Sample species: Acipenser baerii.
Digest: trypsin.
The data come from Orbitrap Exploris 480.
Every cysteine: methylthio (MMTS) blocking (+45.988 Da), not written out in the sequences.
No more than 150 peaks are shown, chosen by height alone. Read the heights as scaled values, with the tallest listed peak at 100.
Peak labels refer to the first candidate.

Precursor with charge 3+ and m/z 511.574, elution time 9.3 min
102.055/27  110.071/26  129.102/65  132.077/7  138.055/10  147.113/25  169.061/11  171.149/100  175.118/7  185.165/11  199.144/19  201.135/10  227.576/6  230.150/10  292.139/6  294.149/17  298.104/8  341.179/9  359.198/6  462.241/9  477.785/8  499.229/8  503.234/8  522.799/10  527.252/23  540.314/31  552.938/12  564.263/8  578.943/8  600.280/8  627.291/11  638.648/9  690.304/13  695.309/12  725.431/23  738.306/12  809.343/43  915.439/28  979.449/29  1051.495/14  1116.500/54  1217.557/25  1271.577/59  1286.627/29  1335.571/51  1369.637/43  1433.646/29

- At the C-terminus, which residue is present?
  Lysine, i.e. K.

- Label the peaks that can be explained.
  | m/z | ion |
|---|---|
| 171.149 | a2 |
| 129.102 | y1-H2O |
| 1116.500 | y10 |
| 809.343 | y7 |
| 1433.646 | y13 |
| 979.449 | y9 |
| 915.439 | y9-CH4SO |
| 102.055 | immonium E |
| 110.071 | immonium H |
| 147.113 | y1 |
| 199.144 | b2 |
| 294.149 | y2 |
| 738.306 | y6 |
| 230.150 | y2-CH4SO |

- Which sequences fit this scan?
  VVAM[Oxidation]HGLAEADEM[Oxidation]K (high)

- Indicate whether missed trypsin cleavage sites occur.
  The peptide contains none.